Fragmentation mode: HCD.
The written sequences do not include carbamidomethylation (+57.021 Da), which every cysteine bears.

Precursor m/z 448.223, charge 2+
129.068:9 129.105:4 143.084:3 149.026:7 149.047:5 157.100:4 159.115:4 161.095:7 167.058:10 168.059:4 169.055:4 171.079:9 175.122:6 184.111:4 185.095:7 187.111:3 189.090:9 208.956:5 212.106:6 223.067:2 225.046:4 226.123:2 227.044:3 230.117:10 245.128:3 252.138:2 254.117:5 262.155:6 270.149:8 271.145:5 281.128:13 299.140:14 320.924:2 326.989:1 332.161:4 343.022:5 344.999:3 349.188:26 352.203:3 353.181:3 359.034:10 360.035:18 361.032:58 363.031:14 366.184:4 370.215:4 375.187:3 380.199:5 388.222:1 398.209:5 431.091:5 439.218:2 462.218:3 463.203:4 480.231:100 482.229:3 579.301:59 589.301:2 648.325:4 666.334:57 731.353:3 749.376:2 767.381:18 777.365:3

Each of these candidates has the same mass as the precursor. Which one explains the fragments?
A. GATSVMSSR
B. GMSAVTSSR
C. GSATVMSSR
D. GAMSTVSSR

GATSVMSSR, option A. b and y ions that find a matching peak: 9 for A, 3 for B, 5 for C and 5 for D.

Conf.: high, 99%
Peak assignments: 129.07 b2, 159.12 SV-CO internal, 161.10 TS-CO internal, 171.08 TS-H2O internal, 175.12 y1, 187.11 SV internal, 189.09 TS internal, 212.11 b3-H2O, 230.12 b3, 245.13 y2-NH3, 262.16 y2, 299.14 b4-H2O, 332.16 y3-NH3, 349.19 y3, 375.19 y7-H2O(2+), 398.21 b5-H2O, 439.22 precursor-H2O(2+), 462.22 y4-H2O, 463.20 y4-NH3, 480.23 y4, 579.30 y5, 648.33 y6-H2O, 666.33 y6, 749.38 y7-H2O, 767.38 y7